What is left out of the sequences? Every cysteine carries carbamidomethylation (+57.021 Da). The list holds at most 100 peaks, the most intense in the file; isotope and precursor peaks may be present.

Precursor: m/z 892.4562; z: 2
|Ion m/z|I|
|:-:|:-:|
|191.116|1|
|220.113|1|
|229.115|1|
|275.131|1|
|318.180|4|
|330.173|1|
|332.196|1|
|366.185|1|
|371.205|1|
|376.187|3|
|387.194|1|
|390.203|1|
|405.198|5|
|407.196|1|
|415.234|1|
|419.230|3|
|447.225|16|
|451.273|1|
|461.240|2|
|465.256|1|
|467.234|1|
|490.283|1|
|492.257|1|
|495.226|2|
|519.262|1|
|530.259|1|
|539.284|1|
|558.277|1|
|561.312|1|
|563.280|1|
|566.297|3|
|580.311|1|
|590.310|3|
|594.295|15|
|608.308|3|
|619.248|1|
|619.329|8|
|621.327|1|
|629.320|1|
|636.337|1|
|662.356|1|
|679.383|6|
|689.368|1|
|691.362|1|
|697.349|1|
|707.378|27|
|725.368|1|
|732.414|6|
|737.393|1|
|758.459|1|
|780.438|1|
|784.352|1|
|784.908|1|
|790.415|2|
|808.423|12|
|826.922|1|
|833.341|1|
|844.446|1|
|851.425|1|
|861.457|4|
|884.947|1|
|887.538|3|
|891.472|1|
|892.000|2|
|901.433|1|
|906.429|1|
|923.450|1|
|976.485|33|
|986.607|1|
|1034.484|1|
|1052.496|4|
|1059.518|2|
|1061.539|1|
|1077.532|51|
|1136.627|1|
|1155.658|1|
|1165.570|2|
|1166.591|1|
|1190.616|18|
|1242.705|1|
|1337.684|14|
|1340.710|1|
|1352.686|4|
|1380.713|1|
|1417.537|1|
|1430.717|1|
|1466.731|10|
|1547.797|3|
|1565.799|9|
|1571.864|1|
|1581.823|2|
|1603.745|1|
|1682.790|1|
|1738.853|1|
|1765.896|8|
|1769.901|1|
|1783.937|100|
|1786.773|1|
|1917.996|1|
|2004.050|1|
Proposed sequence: AFVEFLTDEIK(+86.04)EEK, probability 90%
PTMs: hydroxyisobutyrylation on K11
Monoisotopic mass: 1782.8927 Da
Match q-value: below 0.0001
Marked peaks: 405.20 (y3) | 619.33 (y4) | 732.41 (y5) | 861.46 (y6) | 976.49 (y7) | 1077.53 (y8) | 1190.62 (y9) | 1337.68 (y10) | 1466.73 (y11) | 1565.80 (y12) | 318.18 (b3) | 447.23 (b4) | 594.30 (b5) | 707.38 (b6) | 808.42 (b7) | 923.45 (b8) | 1052.50 (b9) | 1165.57 (b10) | 1059.52 (y8-18) | 530.26 (y8-18^2) | 1547.80 (y12-18) | 689.37 (b6-18) | 790.42 (b7-18) | 1034.48 (b9-18) | 191.12 (a2) | 419.23 (a4) | 566.30 (a5) | 679.38 (a6) | 376.19 (internal-FVE) | 390.20 (internal-EFL)

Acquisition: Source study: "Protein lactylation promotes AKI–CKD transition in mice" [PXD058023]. The sample was obtained from Mus musculus. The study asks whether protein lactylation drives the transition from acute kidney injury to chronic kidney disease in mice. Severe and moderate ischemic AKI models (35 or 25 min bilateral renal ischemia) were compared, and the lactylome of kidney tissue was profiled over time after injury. Recorded for this sample: material: kidney. The digestion used trypsin. Source instrument: timsTOF Pro. The peak lists were processed by MaxQuant, which moves fragments of known charge to their 1+ m/z.